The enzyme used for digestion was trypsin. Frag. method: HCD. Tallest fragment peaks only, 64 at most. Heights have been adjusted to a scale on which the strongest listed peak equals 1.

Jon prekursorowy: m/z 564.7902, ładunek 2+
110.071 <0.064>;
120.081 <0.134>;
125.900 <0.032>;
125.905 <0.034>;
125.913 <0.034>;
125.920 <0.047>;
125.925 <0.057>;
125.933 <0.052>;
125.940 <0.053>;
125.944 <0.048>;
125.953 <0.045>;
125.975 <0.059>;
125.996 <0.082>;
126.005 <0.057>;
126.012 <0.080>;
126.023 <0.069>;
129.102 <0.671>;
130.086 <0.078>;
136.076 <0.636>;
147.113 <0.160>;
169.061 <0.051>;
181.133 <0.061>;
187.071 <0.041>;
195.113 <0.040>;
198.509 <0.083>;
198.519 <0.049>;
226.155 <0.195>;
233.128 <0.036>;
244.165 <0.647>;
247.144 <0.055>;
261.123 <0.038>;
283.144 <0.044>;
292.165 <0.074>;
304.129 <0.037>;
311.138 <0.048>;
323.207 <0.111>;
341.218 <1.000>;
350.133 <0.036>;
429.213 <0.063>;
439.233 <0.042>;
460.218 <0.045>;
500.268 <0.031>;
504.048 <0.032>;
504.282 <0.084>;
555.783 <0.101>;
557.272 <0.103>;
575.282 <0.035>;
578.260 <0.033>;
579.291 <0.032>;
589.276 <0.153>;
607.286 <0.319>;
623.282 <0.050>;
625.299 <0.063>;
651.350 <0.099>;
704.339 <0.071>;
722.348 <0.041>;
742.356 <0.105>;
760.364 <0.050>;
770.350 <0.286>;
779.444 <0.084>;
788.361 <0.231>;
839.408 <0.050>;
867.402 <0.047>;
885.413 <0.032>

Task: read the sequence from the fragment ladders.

For precursor m/z 564.7902 and charge 2+: neutral mass 1127.566 Da.

y series, C-terminal residue first, counted from water plus a proton (19.018):
y1 147.113: +128.095 = K
y2 244.165: +97.052 = P
y3 341.218: +97.053 = P
y4 504.282: +163.064 = Y
y5 651.350: +147.068 = F
y6 779.444: +128.094 = K
Gap from the last y ion to MH+: 349.13 = a gap that fits W + Y (order open)

b-ion ladder, read starting at the N-terminus, from a single proton (1.007):
b(n) 187.071: +186.064 = a gap that fits W, or A + D, or E + G (order open)
b(n) 350.133: +163.062 = Y
b(n) 625.299: +275.166 = a gap that fits F + K (order open)
b(n) 788.361: +163.062 = Y
b(n) 885.413: +97.052 = P
Gap between the last b ion and the whole peptide (MH+, less water): 225.15 = a gap that fits K + P (order open)

Reading, N- to C-terminus: [186.064]YKFYPPK (unresolved stretches are given as masses).

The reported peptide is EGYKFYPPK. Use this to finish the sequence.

EG accounts for the 186.064 gap (calc. 186.064).
The whole peptide comes to 1127.565 Da, against 1127.566 measured.

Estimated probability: 99%
Fragment matches:
Imm-F: 120.08
y(1)-H2O: 129.10
y(1)-NH3: 130.09
Imm-Y: 136.08
y(1): 147.11
b(2)-H2O: 169.06
b(2): 187.07
internal PP: 195.11
y(2)-H2O: 226.16
internal YP-CO: 233.13
y(2): 244.17
internal YP: 261.12
internal FY-CO: 283.14
internal YK: 292.17
internal FY: 311.14
y(3)-H2O: 323.21
y(3): 341.22
b(3): 350.13
internal YKF: 439.23
b(4)-H2O: 460.22
y(8) 2+: 500.27
y(4): 504.28
parent-H2O 2+: 555.78
b(5)-H2O: 607.29
b(5): 625.30
y(5): 651.35
a(6): 760.36
b(6)-H2O: 770.35
y(6): 779.44
b(6): 788.36
b(7)-H2O: 867.40
b(7): 885.41